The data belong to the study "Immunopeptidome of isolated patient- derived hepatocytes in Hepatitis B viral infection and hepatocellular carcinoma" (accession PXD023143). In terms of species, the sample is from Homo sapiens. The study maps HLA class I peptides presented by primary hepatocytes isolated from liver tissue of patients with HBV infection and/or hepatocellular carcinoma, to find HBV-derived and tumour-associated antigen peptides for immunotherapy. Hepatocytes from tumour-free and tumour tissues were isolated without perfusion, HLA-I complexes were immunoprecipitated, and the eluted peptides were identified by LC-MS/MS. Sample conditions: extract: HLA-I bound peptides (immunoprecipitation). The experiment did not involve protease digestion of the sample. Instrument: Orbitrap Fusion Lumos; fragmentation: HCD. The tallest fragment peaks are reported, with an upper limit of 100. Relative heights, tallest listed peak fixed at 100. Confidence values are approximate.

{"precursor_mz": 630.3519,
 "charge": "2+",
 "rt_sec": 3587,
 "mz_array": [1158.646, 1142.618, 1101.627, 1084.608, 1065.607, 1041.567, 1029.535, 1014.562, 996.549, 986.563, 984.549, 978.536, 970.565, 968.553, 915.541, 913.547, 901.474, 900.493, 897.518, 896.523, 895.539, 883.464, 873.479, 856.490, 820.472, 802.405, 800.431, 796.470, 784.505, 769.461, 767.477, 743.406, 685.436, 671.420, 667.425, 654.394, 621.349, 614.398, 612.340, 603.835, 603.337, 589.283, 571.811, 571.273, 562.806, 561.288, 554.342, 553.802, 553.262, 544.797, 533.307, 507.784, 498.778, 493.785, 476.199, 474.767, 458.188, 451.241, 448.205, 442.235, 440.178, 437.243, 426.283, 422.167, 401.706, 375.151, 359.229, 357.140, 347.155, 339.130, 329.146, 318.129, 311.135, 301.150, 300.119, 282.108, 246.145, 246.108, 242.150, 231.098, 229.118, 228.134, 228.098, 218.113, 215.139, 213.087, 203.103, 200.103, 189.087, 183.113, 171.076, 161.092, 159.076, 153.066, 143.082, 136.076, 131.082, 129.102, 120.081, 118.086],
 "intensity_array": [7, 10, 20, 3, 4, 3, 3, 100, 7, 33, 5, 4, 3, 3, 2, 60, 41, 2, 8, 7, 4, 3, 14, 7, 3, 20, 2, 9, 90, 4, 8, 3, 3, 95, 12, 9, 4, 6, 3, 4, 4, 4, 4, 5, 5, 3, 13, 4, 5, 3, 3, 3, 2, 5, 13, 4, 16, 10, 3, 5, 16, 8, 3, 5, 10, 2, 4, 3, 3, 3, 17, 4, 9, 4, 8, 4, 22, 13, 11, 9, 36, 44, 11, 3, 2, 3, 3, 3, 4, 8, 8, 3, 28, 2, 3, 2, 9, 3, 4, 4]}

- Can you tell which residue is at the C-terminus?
  Valine (V)

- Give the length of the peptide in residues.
  12 amino acid residues.

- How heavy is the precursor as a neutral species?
  First m/z − 1.00728, then × 2: 1258.689 Da.

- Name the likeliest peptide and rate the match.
  TGSTEIGRVIQV, confident, 99%

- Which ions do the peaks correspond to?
  118.086: y1; 131.082: a2; 159.076: b2; 161.092: internal-ST-CO; 171.076: internal-ST-H2O; 189.087: internal-ST; 203.103: internal-TE-CO; 213.087: internal-TE-H2O; 218.113: a3; 228.098: b3-H2O; 228.134: y2-H2O; 229.118: y2-NH3; 231.098: internal-TE; 242.150: internal-IQ; 246.108: b3; 246.145: y2; 300.119: internal-STE-H2O; 318.129: internal-STE; 329.146: b4-H2O; 347.155: b4; 359.229: y3; 375.151: internal-GSTE; 401.706: b8 2+; 426.283: internal-IGRV; 442.235: b9-H2O 2+; 448.205: a5; 451.241: b9 2+; 458.188: b5-H2O; 476.199: b5; 498.778: b10-H2O 2+; 507.784: b10 2+; 561.288: a6; 562.806: b11-H2O 2+; 571.273: b6-H2O; 571.811: b11 2+; 589.283: b6; 614.398: y5; 621.349: prec-H2O 2+; 654.394: y6-NH3; 671.420: y6; 767.477: y7-NH3; 784.505: y7; 802.405: b8; 873.479: a9; 883.464: b9-H2O; 895.539: y8-H2O; 896.523: y8-NH3; 901.474: b9; 913.547: y8; 986.563: a10; 996.549: b10-H2O; 1014.562: b10; 1084.608: y10-NH3; 1101.627: y10; 1142.618: b11; 1158.646: y11

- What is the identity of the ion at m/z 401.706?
  That's b8 2+ at m/z 401.706, in other words the first 8 residues (TGSTEIGR), charge 2+.